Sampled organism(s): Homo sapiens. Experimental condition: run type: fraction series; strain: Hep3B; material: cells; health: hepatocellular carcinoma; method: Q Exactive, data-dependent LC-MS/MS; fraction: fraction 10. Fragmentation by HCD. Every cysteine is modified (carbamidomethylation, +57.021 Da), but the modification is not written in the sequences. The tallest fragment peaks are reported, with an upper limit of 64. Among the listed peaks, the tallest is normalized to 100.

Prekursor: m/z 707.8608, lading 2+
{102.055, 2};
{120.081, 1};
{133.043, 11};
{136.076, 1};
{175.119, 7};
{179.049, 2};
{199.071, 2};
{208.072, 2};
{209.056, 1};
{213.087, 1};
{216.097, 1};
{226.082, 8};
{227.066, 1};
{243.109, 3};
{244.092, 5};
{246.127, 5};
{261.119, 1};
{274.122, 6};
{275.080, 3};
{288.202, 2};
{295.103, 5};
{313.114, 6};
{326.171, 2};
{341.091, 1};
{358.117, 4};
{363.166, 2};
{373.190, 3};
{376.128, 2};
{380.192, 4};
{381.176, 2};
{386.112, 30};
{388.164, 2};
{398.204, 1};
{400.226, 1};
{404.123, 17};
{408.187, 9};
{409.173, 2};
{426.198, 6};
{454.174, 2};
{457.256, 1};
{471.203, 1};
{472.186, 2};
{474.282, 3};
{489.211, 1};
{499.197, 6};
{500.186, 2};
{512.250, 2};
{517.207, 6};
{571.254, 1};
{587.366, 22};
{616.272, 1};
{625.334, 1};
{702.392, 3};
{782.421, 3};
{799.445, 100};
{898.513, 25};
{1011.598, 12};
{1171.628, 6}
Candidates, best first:
  ENCLVPDLWIR (0.99)
Modified residues: only the fixed ones
Theoretical neutral mass: 1413.7075 Da
Precursor error: -0.3 ppm
Explained intensity: 82%
Bonds covered: 9 of 10
Precursor neutral mass: 1413.707 Da
Fragment assignments:
mz,ion
102.06,a1
133.04,Imm-C(cam)
175.12,y1
213.09,internal PD
216.10,a2
226.08,b2-H2O
227.07,b2-NH3
244.09,b2
246.13,internal CL-CO
274.12,internal CL
275.08,internal NC
288.20,y2
326.17,internal PDL
373.19,internal CLV
376.13,a3
386.11,b3-H2O
388.16,internal NCL
400.23,y6(2+)
404.12,b3
457.26,y3-NH3
474.28,y3
489.21,a4
499.20,b4-H2O
512.25,internal PDLW
517.21,b4
587.37,y4
616.27,b5
625.33,internal PDLWI
702.39,y5
782.42,y6-NH3
799.45,y6
898.51,y7
1011.60,y8
1171.63,y9